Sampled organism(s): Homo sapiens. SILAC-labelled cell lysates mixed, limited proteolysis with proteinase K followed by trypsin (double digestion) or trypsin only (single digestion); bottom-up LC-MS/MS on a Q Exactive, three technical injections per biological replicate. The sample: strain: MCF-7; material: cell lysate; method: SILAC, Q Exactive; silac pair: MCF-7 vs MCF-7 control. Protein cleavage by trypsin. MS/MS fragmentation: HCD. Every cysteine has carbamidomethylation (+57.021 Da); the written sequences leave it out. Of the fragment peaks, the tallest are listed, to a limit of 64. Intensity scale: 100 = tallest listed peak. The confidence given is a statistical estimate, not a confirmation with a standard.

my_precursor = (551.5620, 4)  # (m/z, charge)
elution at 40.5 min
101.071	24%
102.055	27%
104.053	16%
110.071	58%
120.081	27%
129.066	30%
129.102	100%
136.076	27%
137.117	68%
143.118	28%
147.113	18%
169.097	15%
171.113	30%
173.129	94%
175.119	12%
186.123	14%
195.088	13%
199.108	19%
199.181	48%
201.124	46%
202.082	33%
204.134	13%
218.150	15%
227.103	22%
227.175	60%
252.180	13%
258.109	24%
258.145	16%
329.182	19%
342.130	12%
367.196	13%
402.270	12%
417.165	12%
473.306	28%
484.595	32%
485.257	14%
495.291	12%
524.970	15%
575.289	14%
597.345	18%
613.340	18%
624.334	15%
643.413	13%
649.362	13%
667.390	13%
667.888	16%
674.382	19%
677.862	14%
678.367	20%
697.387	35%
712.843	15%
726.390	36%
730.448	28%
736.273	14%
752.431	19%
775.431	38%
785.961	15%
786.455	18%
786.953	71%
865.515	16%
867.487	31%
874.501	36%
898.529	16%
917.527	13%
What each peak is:
102.055 E immonium
110.071 H immonium
129.102 y1-H2O
136.076 Y immonium
143.118 a2
147.113 y1
171.113 b2
186.123 y2-H2O
204.134 y2
258.109 int GAE
367.196 y3
495.291 y4
624.334 y5
678.367 y17+++
697.387 y18+++
752.431 y6
785.961 y13++
865.515 y7
867.487 y14++
Ranking:
#1 IGAEVYHNLKNVIKEKYGK: almost certain
Modifications: none
Mass error: +1.3 ppm
Share of listed intensity explained: 31%
Bonds covered: 11 of 18
From protein: Alpha-enolase (ENO1, P06733)
Location: 184-202
Taxon: Homo sapiens
Order taken from the database: A3-V5, H7-V12